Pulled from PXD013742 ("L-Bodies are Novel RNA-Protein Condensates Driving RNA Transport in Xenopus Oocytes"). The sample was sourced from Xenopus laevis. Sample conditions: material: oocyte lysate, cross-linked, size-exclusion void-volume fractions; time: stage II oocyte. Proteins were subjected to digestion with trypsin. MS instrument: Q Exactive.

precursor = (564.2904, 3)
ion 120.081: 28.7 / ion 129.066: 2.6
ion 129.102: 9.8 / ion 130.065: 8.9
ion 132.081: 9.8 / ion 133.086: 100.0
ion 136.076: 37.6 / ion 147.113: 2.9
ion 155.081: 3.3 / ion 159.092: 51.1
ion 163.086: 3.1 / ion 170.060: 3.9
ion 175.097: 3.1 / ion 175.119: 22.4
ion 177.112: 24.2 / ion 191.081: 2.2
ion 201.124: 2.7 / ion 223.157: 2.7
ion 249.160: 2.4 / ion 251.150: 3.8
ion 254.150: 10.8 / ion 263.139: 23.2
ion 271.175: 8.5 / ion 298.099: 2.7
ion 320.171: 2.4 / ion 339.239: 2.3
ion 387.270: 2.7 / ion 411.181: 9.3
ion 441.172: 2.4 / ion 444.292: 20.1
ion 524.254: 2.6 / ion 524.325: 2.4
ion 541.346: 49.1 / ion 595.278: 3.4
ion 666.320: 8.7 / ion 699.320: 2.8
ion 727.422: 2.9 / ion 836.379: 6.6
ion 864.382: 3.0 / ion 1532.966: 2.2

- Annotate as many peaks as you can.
  175.119 (y1); 387.270 (y3); 444.292 (y4); 541.346 (y5); 271.175 (y5^2); 727.422 (y6); 411.181 (b3); 524.325 (y5-NH3); 155.081 (internal PG); 223.157 (internal HL-CO); 251.150 (internal HL); 254.150 (internal PGV); 298.099 (internal C(cam)H); 136.076 (imm Y); 159.092 (imm W)

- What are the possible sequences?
  LC(cam)HLYYNWPGVIR - 99%

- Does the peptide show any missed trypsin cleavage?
  No, none.

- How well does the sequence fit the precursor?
  Taking 564.2889 as the calculated m/z, the error equals +2.6 ppm.

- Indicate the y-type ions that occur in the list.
  y1, y3, y4, y5 and y6.

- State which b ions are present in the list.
  b3.